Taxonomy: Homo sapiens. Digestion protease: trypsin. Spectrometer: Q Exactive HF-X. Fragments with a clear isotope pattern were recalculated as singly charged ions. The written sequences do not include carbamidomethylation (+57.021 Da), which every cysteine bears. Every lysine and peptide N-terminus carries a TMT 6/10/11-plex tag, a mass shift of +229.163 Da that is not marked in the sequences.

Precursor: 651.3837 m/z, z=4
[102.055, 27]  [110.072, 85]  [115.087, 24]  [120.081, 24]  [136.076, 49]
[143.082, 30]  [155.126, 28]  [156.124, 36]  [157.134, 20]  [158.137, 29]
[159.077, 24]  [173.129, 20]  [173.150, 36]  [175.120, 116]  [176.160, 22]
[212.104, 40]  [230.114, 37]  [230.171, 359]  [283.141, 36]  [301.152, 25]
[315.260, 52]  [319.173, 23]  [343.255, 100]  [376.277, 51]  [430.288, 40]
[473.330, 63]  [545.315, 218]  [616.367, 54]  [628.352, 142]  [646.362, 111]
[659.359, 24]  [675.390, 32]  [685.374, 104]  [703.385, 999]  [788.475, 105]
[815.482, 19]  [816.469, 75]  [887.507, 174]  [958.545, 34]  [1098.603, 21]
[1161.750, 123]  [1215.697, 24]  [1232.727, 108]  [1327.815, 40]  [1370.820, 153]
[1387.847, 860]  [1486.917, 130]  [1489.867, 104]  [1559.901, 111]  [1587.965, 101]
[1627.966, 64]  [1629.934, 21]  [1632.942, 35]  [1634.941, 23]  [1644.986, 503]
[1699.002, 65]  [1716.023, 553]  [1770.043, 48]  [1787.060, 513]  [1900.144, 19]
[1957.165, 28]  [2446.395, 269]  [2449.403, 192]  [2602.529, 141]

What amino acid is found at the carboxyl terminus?
R = arginine.

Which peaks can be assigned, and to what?
102.055 imm E; 115.087 internal-AA-CO; 143.082 internal-AA; 159.077 internal-TG; 175.120 y1; 212.104 internal-AGT-H2O; 230.114 internal-AGT; 230.171 whole tag; 301.152 internal-AAGT; 315.260 a1; 319.173 y3; 343.255 b1; 430.288 b2; 545.315 b3; 628.352 b4-H2O; 646.362 b4; 675.390 a5; 685.374 b5-H2O; 703.385 b5; 788.475 a6; 816.469 b6; 887.507 b7; 958.545 b8; 1098.603 b10-H2O; 1161.750 y6; 1370.820 y8-NH3; 1387.847 y8; 1486.917 y9; 1587.965 y10; 1627.966 y11-NH3; 1644.986 y11; 1699.002 y12-NH3; 1716.023 y12; 1770.043 y13-NH3; 1787.060 y13; 1900.144 y14; 1957.165 y15; 2602.529 prec

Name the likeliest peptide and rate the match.
ISDTGLAAGTVPEKQKGSR
Certainty: secure, 99%
Other candidates: nothing close

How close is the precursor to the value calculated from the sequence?
Theoretical m/z 651.3837; mass error -0.1 ppm.

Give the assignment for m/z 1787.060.
mz=1787.060; ion=y13; description=the last 13 residues (AAGTVPEKQKGSR), charge 1+

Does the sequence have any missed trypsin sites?
2; cleavage was missed after K14 and K16.

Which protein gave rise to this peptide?
Lysine-specific demethylase 3B (KDM3B, Q7LBC6), residues 436 to 454.